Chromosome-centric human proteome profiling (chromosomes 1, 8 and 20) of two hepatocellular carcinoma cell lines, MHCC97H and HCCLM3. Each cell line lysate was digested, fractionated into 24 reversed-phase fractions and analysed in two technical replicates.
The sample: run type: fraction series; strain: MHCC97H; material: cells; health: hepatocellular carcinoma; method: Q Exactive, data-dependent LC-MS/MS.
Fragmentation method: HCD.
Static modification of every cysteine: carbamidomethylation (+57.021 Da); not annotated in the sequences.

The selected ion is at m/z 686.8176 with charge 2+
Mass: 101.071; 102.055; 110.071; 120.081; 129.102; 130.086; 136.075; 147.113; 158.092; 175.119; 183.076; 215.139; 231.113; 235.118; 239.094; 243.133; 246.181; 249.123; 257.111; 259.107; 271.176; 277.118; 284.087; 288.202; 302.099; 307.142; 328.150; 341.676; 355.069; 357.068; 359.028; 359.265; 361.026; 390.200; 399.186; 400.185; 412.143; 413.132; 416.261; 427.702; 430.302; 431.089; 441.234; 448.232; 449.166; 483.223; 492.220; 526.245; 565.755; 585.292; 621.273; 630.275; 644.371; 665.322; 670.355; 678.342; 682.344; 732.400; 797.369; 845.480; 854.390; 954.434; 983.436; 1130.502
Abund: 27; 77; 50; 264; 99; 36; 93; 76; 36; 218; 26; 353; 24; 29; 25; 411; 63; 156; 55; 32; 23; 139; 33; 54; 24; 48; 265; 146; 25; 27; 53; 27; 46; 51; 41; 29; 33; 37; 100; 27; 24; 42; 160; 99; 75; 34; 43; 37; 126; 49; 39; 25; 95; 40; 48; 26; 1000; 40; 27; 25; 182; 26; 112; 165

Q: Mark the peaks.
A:
mz,ion
102.055,Imm-E
110.071,Imm-H
120.081,Imm-F
158.092,y1-NH3
175.119,y1
215.139,a2
235.118,internal-PH
243.133,b2
249.123,internal-EF-CO
259.107,internal-EF-H2O
271.176,y2-NH3
277.118,internal-EF
284.087,internal-EGD-H2O
288.202,y2
302.099,internal-EGD
341.676,y5(2+)
390.200,b3
399.186,y6(2+)
427.702,y7(2+)
448.232,y3
449.166,internal-FEGD
492.220,y8(2+)
565.755,y9(2+)
585.292,y4
621.273,y10-H2O(2+)
630.275,y10(2+)
665.322,y5-NH3
682.344,y5
797.369,y6
854.390,y7
983.436,y8
1130.502,y9

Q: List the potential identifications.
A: LEFEGDPHCLR
Estimated confidence: firm, 99%

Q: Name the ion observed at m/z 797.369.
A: mz=797.369; ion=y6; description=the last 6 residues (DPHCLR), charge 1+

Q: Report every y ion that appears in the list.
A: y1, y2, y3, y4, y5, y6, y7, y8, y9 and y10.

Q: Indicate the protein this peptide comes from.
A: Guanine nucleotide-binding protein subunit alpha-13 (GNA13, Q14344), residues 310 to 320.

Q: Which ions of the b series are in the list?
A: b2 and b3.